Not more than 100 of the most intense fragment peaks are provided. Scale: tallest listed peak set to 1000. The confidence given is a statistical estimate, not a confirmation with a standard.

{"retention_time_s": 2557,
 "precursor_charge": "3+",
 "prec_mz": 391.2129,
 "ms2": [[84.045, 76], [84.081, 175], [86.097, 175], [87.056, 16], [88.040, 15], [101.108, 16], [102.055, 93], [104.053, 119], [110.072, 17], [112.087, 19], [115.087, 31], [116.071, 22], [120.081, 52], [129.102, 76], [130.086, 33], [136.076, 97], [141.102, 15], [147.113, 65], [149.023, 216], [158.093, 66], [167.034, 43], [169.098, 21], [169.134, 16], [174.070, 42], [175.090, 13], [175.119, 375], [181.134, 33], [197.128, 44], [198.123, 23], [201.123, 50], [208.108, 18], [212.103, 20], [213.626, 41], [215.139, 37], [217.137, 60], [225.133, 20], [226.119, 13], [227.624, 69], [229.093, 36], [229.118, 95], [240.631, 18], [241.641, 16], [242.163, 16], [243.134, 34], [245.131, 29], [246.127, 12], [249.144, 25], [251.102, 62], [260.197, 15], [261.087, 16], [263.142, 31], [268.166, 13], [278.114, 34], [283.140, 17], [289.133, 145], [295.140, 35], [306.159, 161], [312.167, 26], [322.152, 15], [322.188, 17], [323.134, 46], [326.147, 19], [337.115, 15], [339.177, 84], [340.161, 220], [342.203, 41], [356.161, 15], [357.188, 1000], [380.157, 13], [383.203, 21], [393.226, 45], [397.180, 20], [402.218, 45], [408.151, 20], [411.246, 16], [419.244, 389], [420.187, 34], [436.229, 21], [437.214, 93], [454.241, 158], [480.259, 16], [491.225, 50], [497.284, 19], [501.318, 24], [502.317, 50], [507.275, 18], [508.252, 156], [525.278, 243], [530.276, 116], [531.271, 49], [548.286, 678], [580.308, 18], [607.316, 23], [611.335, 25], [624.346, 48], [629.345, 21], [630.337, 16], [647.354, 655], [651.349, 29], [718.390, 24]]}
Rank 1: KNNPAVELMR
Certainty: 99%
Modifications: none | Matched intensity: 78% | Cleavages seen: 7 of 9 | From protein: Uncharacterized protein (PBR_1709, D8DV93) | Precursor neutral mass: 1170.617 Da | Order taken from the database: K1-N3
Assignments: 84.045 -> E-H2O immonium, 84.081 -> K-NH3 immonium, 86.097 -> L/I immonium, 87.056 -> N immonium, 101.108 -> a1, 102.055 -> E immonium, 104.053 -> M immonium, 112.087 -> R-NH3 immonium, 141.102 -> int PA-CO, 158.093 -> y1-NH3, 169.098 -> int PA, 175.119 -> y1, 201.123 -> int VE-CO, 212.103 -> int NP, 215.139 -> int EL-CO, 217.137 -> int LM-CO, 225.133 -> b2-H2O, 226.119 -> b2-NH3, 227.624 -> b4^2, 229.093 -> int NN, 229.118 -> int VE, 243.134 -> int EL, 245.131 -> int LM, 263.142 -> b5^2, 268.166 -> int PAV, 283.140 -> int NPA, 289.133 -> y2-NH3, 306.159 -> y2, 326.147 -> int NNP, 339.177 -> b3-H2O, 340.161 -> b3-NH3, 342.203 -> int VEL, 357.188 -> b3, 397.180 -> int NNPA, 402.218 -> y3-NH3, 419.244 -> y3, 436.229 -> b4-H2O, 437.214 -> b4-NH3, 454.241 -> b4, 497.284 -> a5, 508.252 -> b5-NH3, 525.278 -> b5, 530.276 -> y4-H2O, 548.286 -> y4, 607.316 -> b6-NH3, 624.346 -> b6, 629.345 -> y5-H2O, 647.354 -> y5, 718.390 -> y6

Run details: The sample material stems from Segatella baroniae B14. Sample details: strain: B14; material: cells; medium: M2-B. Protein cleavage by trypsin. Instrument and fragmentation method: Q Exactive HF, HCD.